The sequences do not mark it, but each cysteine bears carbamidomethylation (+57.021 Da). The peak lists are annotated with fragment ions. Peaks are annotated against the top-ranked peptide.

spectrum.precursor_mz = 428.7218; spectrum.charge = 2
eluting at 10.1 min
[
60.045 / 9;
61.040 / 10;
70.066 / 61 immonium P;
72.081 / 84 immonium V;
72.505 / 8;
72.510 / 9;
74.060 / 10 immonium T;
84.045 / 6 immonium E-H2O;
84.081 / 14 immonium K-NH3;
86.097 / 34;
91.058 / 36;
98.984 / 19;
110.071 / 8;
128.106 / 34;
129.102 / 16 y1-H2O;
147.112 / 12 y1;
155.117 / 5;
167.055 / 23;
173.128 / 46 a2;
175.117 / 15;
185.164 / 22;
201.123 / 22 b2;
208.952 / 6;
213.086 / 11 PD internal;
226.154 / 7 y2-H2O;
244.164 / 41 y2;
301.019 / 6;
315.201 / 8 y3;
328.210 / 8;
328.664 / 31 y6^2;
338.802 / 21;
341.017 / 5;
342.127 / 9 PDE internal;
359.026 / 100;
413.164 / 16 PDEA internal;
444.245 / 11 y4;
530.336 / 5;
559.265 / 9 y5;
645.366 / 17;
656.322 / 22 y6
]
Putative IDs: {"VTPDEAPK": 0.99}
Precursor error: -5.5 ppm
Explained intensity: 52%
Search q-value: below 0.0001
Measured neutral mass: 855.429 Da

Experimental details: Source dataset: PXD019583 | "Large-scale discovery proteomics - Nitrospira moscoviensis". Sample origin: Nitrospira moscoviensis. Proteolysis: trypsin. Spectra from Q Exactive.